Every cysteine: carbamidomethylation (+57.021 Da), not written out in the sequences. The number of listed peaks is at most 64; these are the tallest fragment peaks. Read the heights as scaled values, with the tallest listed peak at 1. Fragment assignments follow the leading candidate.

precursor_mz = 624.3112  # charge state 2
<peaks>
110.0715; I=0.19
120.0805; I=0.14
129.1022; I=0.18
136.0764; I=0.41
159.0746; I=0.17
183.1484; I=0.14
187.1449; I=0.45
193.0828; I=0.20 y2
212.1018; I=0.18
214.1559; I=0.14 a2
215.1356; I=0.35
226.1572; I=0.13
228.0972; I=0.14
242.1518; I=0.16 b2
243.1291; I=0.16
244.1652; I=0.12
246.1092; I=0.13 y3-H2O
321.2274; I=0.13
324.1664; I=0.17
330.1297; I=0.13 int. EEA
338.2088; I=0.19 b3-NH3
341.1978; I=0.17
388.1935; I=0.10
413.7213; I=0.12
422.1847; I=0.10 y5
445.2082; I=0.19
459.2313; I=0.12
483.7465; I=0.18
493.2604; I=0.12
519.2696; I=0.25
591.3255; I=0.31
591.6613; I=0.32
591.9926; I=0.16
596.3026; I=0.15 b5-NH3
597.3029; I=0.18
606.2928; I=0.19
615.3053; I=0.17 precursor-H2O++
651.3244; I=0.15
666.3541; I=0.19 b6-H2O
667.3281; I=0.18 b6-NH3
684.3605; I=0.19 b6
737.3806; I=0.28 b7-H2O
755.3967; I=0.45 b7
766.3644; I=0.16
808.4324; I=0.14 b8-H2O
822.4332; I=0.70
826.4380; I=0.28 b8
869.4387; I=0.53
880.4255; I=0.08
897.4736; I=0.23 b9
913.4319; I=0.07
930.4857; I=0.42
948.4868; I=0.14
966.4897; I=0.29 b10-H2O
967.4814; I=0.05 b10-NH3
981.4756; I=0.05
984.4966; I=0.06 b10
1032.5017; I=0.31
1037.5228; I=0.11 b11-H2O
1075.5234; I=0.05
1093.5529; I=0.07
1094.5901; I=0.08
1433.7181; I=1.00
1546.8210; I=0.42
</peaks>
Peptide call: QLLEEAAAASASS
Match confidence: 99%
Chemical formula: C51H86N14O22 | Mass error: +3.0 ppm | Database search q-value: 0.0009 | Precursor neutral mass: 1246.608 Da

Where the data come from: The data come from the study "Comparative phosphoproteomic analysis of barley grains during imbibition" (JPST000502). Conditions of this sample: organism: Hordeum vulgare; strain: Golden Promise; material: embryo; extract: phosphopeptide enrichment (HAMMOC, titania). Digestion was done with trypsin. Instrument used: TripleTOF 5600.